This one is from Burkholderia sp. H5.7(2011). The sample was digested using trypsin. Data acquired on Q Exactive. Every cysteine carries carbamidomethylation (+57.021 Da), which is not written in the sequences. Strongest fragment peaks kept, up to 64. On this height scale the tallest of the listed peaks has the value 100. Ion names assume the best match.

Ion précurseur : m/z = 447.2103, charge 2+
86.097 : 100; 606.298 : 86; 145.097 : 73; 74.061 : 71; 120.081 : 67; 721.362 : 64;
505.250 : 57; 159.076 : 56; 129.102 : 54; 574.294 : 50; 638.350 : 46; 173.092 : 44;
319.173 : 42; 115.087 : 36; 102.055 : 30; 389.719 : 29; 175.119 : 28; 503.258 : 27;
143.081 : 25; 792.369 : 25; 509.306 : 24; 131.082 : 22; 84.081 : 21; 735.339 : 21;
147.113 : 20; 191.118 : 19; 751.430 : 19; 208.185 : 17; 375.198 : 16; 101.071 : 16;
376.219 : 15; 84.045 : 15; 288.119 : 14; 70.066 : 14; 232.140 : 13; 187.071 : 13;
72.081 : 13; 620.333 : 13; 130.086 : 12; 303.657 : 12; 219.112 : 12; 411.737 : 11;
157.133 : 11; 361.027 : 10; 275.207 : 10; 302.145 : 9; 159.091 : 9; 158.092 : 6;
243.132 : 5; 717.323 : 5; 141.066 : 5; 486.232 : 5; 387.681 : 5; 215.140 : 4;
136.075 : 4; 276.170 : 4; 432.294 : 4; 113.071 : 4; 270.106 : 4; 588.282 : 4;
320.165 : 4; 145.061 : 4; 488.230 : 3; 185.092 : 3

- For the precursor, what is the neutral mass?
  (m/z − 1.00728) × 2 = 892.406 Da.

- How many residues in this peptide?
  The peptide is 8 residues long.

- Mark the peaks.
  74.06 -> a1, 84.05 -> imm. E-18, 102.06 -> imm. E, 131.08 -> a2, 141.07 -> b2-18, 158.09 -> y1-17, 159.08 -> b2, 159.09 -> imm. W, 175.12 -> y1, 232.14 -> y2, 270.11 -> b3-18, 288.12 -> b3, 302.15 -> y3-17, 303.66 -> y5^2, 319.17 -> y3, 387.68 -> y7-18^2, 488.23 -> y4-17, 505.25 -> y4, 588.28 -> y5-18, 606.30 -> y5, 717.32 -> y6-18, 735.34 -> y6, 792.37 -> y7

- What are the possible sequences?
  TGETWSGR
Conf.: 99%

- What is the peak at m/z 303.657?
  m/z 303.657: y5^2, the last 5 residues (TWSGR), charge 2+.